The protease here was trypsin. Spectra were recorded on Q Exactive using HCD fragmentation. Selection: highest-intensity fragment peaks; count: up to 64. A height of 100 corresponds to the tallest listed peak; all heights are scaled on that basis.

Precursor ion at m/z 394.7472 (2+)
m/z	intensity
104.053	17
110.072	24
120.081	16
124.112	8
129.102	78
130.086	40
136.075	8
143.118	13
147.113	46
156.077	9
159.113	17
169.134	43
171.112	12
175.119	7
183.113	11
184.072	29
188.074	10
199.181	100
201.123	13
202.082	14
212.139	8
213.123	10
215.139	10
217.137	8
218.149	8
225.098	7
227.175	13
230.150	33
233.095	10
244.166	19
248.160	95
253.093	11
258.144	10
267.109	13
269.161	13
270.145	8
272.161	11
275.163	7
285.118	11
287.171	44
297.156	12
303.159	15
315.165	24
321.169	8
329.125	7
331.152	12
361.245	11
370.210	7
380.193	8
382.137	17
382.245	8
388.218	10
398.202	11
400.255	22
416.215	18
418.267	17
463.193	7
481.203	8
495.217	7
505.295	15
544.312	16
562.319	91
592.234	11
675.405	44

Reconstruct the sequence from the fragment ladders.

Converting the precursor at m/z 394.7472 (2+) to neutral mass gives 787.480 Da.

Stepping through the y ions from the C-terminus, beginning from water plus a proton (19.018):
y1 147.113: +128.095 = K
y2 248.160: +101.047 = T
y3 361.245: +113.085 = L/I
y4 418.267: +57.022 = G
y5 505.295: +87.028 = S
y6 562.319: +57.024 = G
y7 675.405: +113.086 = L/I
Between the last y ion and the whole peptide (MH+): 113.08 = L/I

The matching peptide is ILGSGLTK; 787.480 Da is its calculated mass. These steps cannot tell L from I.

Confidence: 99%
Fragment matches:
m/z 199.181: a2
m/z 248.160: y2
m/z 562.319: y6
m/z 129.102: y1-18
m/z 147.113: y1
m/z 675.405: y7
m/z 130.086: y1-17
m/z 230.150: y2-18
m/z 184.072: GSG-18 internal
m/z 315.165: LGSG internal
m/z 400.255: y4-18
m/z 418.267: y4
m/z 544.312: y6-18
m/z 505.295: y5
m/z 202.082: GSG internal
m/z 143.118: LG-28 internal
m/z 227.175: b2
m/z 201.123: y4-17^2+
m/z 171.112: LG internal
m/z 272.161: GLT internal
m/z 361.245: y3
m/z 215.139: LT internal
m/z 258.144: LGS internal